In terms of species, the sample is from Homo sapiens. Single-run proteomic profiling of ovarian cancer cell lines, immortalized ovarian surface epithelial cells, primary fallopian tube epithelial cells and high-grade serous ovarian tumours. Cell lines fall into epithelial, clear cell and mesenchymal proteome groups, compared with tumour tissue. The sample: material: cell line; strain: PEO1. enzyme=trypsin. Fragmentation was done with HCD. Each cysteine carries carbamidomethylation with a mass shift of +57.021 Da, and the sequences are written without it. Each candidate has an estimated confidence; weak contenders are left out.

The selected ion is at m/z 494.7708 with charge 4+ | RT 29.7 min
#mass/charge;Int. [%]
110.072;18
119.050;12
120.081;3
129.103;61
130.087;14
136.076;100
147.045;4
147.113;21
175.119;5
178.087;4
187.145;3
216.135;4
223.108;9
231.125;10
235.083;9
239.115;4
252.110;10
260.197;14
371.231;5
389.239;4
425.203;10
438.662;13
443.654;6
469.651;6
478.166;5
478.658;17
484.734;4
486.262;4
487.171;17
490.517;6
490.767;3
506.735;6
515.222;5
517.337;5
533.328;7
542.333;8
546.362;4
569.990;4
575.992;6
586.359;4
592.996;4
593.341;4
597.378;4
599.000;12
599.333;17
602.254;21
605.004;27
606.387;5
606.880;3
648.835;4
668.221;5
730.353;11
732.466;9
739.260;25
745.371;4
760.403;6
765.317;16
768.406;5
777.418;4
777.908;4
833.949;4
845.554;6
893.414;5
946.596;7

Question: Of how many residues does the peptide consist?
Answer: Number of residues: 17.

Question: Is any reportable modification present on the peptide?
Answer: The answer is no.

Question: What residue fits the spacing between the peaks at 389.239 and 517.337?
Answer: Measured gap 128.098 versus residue mass 128.095: a match to lysine (K).

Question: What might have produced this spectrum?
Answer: YSGREGDKHTLSKKELK 99%

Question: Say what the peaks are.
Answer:
mz,ion
147.113,y1
260.197,y2
389.239,y3
517.337,y4
732.466,y6
845.554,y7
946.596,y8
542.333,y9^2
606.387,y10^2
575.992,y15^3
605.004,y16^3
765.317,b7
893.414,b8
129.103,y1-H2O
130.087,y1-NH3
371.231,y3-H2O
533.328,y9-H2O^2
597.378,y10-H2O^2
506.735,b9-H2O^2
223.108,a2
490.517,parent-NH3^4
216.135,internal SK
239.115,internal HT
110.072,immonium H
136.076,immonium Y
490.767,parent-NH3^4 iso1

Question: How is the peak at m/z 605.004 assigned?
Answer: What appears at m/z 605.004 is y16^3, namely the last 16 residues (SGREGDKHTLSKKELK), charge 3+.

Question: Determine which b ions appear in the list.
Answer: b7 and b8.

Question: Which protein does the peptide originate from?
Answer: Protein S100-A6 (S100A6, P06703), residues 19 to 35.